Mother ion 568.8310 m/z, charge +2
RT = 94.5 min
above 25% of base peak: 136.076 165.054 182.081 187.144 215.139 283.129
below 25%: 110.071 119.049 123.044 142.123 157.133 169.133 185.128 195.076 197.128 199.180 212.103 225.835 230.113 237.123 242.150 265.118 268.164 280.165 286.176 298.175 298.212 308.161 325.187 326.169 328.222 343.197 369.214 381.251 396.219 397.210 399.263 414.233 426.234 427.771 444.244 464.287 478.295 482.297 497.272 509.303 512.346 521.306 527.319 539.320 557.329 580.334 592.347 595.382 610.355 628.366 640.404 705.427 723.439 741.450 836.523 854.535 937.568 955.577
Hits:
- TIQTIALITY	99%
PTMs: none; Molecular formula: C53H89N11O16; Monoisotopic mass: 1135.6489 Da; Share of listed intensity explained: 78%; Bond coverage: 8 of 9; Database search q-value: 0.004; Measured neutral mass: 1135.647 Da; Residues whose order the peaks leave open: T1-I2
Assigned peaks: 182.081 = y1, 283.129 = y2, 580.334 = y5, 215.139 = b2, 343.197 = b3, 444.244 = b4, 557.329 = b5, 628.366 = b6, 741.450 = b7, 854.535 = b8, 955.577 = b9, 265.118 = y2-18, 197.128 = b2-18, 325.187 = b3-18, 326.169 = b3-17, 426.234 = b4-18, 539.320 = b5-18, 610.355 = b6-18, 723.439 = b7-18, 836.523 = b8-18, 937.568 = b9-18, 187.144 = a2, 157.133 = int(IA-28), 185.128 = int(IA), 212.103 = int(QT-18), 230.113 = int(QT), 242.150 = int(IQ), 268.164 = int(TIA-18), 286.176 = int(TIA), 298.212 = int(IAL), 328.222 = int(LIT), 399.263 = int(TIAL), 414.233 = int(QTIA), 136.076 = immonium Y

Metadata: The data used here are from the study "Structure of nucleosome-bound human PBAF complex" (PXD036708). The analysed material came from Homo sapiens. Experimental condition: strain: Expi293F; material: purified recombinant PBAF complex bound to acetylated nucleosome; treatment: DSS cross-linking with ADP-BeF3. The proteins were cleaved with trypsin. Spectra were recorded on Q Exactive using HCD fragmentation.